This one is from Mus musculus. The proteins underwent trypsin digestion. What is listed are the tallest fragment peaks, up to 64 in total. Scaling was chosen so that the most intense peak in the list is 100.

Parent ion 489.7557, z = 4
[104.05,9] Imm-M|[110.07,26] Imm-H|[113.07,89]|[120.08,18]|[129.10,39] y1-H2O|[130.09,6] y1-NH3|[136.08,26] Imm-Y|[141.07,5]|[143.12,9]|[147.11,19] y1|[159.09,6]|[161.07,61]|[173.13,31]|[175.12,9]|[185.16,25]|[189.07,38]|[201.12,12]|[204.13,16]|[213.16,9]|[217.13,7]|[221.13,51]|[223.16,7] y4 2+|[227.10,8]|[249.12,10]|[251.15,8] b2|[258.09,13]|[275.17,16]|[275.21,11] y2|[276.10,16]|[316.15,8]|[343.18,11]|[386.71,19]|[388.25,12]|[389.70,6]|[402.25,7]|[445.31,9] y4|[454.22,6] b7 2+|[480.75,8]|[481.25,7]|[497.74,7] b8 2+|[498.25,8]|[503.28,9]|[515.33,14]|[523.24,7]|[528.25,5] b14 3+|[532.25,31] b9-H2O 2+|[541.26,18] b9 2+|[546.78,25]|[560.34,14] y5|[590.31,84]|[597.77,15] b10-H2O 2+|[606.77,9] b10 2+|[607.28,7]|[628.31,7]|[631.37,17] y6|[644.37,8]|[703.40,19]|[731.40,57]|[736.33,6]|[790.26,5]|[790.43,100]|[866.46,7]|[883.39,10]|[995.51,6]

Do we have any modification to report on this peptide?
No, there is none to report.

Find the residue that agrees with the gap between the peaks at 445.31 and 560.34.
A residue mass of 115.03, that of aspartate (D), matches the observed gap of 115.03.

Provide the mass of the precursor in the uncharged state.
The neutral mass is 1954.994 Da, from (m/z − 1.00728) × 4.

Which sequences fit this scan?
HLNLEYHSSMIADAVKK 0.99
Probably co-isolated: GMSISDLAGK (2+), giving 189.07 [b2] | 204.13 [y2] | 275.17 [y3] | 276.10 [b3] | 388.25 [y4] | 503.28 [y5] | 590.31 [y6] | 703.40 [y7] | 790.43 [y8]